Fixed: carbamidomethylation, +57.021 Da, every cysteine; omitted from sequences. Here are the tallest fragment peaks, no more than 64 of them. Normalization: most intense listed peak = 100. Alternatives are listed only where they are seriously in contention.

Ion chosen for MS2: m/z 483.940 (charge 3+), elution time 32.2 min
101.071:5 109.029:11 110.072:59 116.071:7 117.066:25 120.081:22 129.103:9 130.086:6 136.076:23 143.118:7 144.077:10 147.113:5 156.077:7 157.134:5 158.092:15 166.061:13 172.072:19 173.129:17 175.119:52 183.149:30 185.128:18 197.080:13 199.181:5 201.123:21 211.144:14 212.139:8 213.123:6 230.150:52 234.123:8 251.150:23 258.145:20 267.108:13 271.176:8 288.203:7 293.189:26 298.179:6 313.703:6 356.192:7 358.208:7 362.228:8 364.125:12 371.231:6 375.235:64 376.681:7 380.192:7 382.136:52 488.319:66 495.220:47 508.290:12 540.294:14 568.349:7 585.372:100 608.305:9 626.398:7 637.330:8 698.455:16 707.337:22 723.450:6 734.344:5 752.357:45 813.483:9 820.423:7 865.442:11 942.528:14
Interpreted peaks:
immonium H 110.072
a(1) 117.066
y(1)-NH3 158.092
internal-LS-CO 173.129
y(1) 175.119
internal-LP-CO 183.149
internal-LS 201.123
internal-LP 211.144
a(2) 230.150
internal-IH 251.150
b(2) 258.145
internal-HE 267.108
y(2)-NH3 271.176
y(2) 288.203
y(5)++ 293.189
y(3)-NH3 358.208
internal-HED-H2O 364.125
b(3) 371.231
y(3) 375.235
b(6)++ 376.681
internal-IHE 380.192
internal-HED 382.136
y(4) 488.319
internal-IHED 495.220
b(4) 508.290
y(9)++ 540.294
y(5)-NH3 568.349
y(5) 585.372
b(5) 637.330
y(6) 698.455
b(6)-H2O 734.344
b(6) 752.357
y(7) 813.483
b(7) 865.442
y(8) 942.528
Top hit: (carb)-TLIHEDLPLSIR
Probability: 85%
Elemental formula: C64H108N18O20
Theoretical neutral mass: 1448.7987 Da

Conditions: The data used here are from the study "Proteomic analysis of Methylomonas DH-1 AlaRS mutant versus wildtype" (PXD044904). The specimen is from Methylomonas sp. Digest: trypsin. The mass spectrometer used was Q Exactive Plus, with HCD as the fragmentation method.